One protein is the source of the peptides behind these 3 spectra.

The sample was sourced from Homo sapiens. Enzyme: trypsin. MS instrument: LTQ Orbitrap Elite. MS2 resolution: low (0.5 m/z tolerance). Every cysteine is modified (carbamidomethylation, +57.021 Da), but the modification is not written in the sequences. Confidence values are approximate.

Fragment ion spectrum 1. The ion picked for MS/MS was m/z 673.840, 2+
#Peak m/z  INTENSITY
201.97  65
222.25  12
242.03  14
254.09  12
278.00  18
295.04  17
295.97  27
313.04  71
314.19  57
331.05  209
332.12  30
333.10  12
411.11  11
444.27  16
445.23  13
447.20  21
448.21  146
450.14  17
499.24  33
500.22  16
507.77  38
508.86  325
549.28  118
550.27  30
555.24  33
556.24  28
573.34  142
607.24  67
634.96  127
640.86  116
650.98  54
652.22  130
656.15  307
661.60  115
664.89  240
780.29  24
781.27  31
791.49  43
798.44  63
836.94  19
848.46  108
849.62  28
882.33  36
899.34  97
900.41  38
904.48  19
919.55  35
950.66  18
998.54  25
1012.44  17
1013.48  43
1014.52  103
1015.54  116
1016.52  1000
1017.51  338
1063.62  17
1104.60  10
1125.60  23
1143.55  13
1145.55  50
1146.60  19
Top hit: NSEPAGLETPEAK(+4)
Reliability: near certain, 99%
Annotated peaks:
m/z 448.21: y4
m/z 549.28: y5
m/z 791.49: y7
m/z 848.46: y8
m/z 919.55: y9
m/z 1016.52: y10
m/z 508.86: y10^2
m/z 1145.55: y11
m/z 573.34: y11^2
m/z 201.97: b2
m/z 331.05: b3
m/z 499.24: b5
m/z 556.24: b6
m/z 798.44: b8
m/z 899.34: b9
m/z 1125.60: b11
m/z 998.54: y10-H2O
m/z 313.04: b3-H2O
m/z 411.11: b4-NH3
m/z 652.22: b7-NH3
m/z 780.29: b8-H2O
m/z 781.27: b8-NH3
m/z 882.33: b9-NH3
m/z 664.89: p-H2O^2
m/z 550.27: y5 13C
m/z 849.62: y8 13C
m/z 900.41: b9 13C
m/z 1017.51: y10 13C
m/z 1146.60: y11 13C

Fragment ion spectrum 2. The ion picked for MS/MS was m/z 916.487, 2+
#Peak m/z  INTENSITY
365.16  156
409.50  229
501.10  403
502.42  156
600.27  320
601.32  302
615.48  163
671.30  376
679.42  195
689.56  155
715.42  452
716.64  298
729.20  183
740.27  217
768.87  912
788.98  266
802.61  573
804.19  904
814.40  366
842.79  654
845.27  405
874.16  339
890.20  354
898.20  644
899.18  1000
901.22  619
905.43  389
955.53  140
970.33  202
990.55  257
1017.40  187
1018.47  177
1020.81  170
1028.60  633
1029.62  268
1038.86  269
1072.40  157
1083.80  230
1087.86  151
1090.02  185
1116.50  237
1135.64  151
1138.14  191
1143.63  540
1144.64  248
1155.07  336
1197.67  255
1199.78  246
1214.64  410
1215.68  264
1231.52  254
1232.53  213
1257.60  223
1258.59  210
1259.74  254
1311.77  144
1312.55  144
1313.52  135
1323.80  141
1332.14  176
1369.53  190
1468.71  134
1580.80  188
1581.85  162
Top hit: K(+4)EENLADWYSQVITK(+4)
Reliability: near certain, 99%
Annotated peaks:
m/z 365.16: y3
m/z 679.42: y6
m/z 1028.60: y8
m/z 1143.63: y9
m/z 1214.64: y10
m/z 990.55: b8
m/z 1580.80: b13
m/z 1197.67: y10-NH3
m/z 600.27: b5-H2O
m/z 671.30: b6-H2O
m/z 1135.64: b9-H2O
m/z 1029.62: y8 13C
m/z 1144.64: y9 13C
m/z 1215.68: y10 13C
m/z 1581.85: b13 13C

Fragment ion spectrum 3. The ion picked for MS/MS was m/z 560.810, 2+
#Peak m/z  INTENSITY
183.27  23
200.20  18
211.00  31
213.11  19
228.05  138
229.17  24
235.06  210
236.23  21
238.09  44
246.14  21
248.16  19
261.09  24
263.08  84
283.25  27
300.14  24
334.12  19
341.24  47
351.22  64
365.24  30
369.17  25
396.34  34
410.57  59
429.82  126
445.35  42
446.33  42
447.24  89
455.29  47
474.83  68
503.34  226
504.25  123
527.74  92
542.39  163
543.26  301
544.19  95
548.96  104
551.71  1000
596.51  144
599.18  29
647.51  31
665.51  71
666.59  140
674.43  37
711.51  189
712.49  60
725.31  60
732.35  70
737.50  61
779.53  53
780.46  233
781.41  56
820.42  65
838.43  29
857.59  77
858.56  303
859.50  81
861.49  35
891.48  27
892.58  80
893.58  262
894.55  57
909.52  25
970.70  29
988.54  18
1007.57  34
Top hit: DFFDAEIK(+4)K(+4)
Reliability: near certain, 99%
Annotated peaks:
m/z 283.25: y2
m/z 396.34: y3
m/z 596.51: y5
m/z 711.51: y6
m/z 858.56: y7
m/z 429.82: y7^2
m/z 503.34: y8^2
m/z 263.08: b2
m/z 725.31: b6
m/z 838.43: b7
m/z 820.42: b7-H2O
m/z 235.06: a2
m/z 551.71: p-H2O^2
m/z 712.49: y6 13C
m/z 859.50: y7 13C

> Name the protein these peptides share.
Bifunctional glutamate/proline--tRNA ligase (EPRS1, P07814).